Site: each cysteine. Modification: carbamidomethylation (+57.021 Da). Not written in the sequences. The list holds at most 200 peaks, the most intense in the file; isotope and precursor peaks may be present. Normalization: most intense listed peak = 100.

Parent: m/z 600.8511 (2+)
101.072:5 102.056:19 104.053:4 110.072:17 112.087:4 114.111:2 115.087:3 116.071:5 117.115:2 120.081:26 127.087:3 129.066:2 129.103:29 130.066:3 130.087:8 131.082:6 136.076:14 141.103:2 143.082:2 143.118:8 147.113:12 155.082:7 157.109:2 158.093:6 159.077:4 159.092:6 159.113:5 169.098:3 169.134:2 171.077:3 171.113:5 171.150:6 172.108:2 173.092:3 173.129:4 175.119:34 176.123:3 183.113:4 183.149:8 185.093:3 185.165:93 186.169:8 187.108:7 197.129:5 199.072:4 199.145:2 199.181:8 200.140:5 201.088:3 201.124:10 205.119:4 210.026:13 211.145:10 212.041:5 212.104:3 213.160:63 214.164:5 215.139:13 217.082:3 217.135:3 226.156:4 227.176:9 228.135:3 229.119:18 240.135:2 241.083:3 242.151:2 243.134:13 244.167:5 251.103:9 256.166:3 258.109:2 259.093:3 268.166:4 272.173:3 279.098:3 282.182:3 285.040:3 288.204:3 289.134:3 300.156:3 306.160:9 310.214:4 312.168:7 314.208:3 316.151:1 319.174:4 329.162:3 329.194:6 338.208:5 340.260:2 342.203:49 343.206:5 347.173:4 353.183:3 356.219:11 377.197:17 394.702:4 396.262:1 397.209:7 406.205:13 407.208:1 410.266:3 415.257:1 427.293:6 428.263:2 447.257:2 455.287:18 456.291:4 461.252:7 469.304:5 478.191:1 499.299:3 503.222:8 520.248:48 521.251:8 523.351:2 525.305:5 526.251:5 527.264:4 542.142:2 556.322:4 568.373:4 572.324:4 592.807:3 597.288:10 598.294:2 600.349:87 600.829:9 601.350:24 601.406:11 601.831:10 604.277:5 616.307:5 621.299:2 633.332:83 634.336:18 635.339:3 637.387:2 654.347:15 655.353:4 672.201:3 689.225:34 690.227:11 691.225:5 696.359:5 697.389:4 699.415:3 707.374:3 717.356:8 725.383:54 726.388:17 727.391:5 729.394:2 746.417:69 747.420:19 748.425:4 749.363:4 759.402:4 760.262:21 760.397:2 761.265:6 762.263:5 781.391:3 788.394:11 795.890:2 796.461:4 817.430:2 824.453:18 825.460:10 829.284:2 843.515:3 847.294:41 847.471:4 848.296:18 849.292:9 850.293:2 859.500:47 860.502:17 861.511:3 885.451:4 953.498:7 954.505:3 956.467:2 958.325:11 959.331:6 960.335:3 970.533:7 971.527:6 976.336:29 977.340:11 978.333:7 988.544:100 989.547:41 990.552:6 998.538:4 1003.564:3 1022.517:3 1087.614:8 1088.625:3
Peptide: LVELLLNSGSR, 0.99
Modifications: none
Chemical formula: C52H93N15O17
Calculated mass: 1199.6874 Da
Source protein: Leucine-rich repeat serine/threonine-protein kinase 2 (LRRK2, Q5S007)
Species: Homo sapiens
Fragment assignments: 988.544 (y9), 185.165 (a2), 633.332 (y6), 746.417 (y7), 213.160 (b2), 342.203 (b3), 520.248 (y5), 859.500 (y8), 989.547 (y9 iso1), 175.119 (y1), 747.420 (y7 iso1), 102.056 (imm(E)), 455.287 (b4), 634.336 (y6 iso1), 229.119 (int. VE), 860.502 (y8 iso1), 243.134 (int. EL), 406.205 (y4), 215.139 (int. EL-CO), 356.219 (int. ELL), 201.124 (int. VE-CO), 227.176 (int. LL), 521.251 (y5 iso1), 503.222 (y5-NH3), 1087.614 (y10), 186.169 (a2 iso1), 199.181 (int. LL-CO), 970.533 (y9-H2O), 990.552 (y9 iso2), 158.093 (y1-NH3), 427.293 (a4), 343.206 (b3 iso1), 200.140 (int. LN-CO), 616.307 (y6-NH3), 214.164 (b2 iso1), 469.304 (int. ELLL), 338.208 (int. ELL-H2O), 456.291 (b4 iso1), 568.373 (b5), 319.174 (y3), 748.425 (y7 iso2), 112.087 (imm(R-NH3)), 1088.625 (y10 iso1), 314.208 (a3), 176.123 (y1 iso1), 228.135 (int. LN), 635.339 (y6 iso2), 861.511 (y8 iso2), 157.109 (y1-H2O), 340.260 (int. LLL), 729.394 (y7-NH3), 407.208 (y4 iso1)

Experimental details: The sample was prepared from Homo sapiens. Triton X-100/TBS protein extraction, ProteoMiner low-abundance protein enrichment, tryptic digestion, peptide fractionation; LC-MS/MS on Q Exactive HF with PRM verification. Sample conditions: material: kidney tissue; method: LC-MS/MS, Q Exactive HF. The proteins underwent trypsin digestion. Note that fragmentation was by HCD.